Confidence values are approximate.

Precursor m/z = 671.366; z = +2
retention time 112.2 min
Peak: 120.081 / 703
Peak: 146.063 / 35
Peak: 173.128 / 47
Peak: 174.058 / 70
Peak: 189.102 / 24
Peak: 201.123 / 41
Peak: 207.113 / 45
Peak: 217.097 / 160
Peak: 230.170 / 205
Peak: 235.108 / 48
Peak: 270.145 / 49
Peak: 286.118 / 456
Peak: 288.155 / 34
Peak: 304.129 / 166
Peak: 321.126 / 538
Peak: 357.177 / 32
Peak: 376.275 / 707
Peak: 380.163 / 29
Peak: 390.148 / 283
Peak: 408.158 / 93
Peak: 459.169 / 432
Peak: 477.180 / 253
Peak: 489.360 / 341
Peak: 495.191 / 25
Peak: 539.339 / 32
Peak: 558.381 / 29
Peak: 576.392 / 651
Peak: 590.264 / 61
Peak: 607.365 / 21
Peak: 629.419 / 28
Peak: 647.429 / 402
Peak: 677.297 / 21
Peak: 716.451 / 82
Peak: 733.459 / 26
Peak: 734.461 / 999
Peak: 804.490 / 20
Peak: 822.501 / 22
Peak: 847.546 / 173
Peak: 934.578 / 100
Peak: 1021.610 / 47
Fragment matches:
  120.081 Imm-F
  146.063 a1
  173.128 internal-SI-CO
  174.058 b1
  201.123 internal-SI
  207.113 internal-FS-CO
  217.097 internal-FS-H2O
  230.170 tag ion
  235.108 internal-FS
  270.145 internal-SSI-H2O
  288.155 internal-SSI
  321.126 b2
  376.275 y1
  380.163 a3
  390.148 b3-H2O
  408.158 b3
  477.180 b4-H2O
  489.360 y2
  495.191 b4
  558.381 y3-H2O
  576.392 y3
  590.264 b5-H2O
  629.419 y4-H2O
  647.429 y4
  677.297 b6-H2O
  716.451 y5-H2O
  734.461 y5
  847.546 y6
  934.578 y7
  1021.610 y8
First choice: (ac)-MFSSISASLK(tmt)
Confidence: firm, 99%
Competing matches: none
Elemental formula: C57[13C]4H101N12[15N]O18S | Calculated mass: 1340.7213 Da | Intensity explained: 84% | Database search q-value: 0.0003 | Protein match: GH20817p (Dmel\CG1648, Q7K2P3) | Protein positions: 1-10 | Organism: Drosophila melanogaster | Order taken from the database: none

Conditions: Sample from Drosophila melanogaster. Proteolytic enzyme: trypsin. Measured on Orbitrap Fusion (HCD).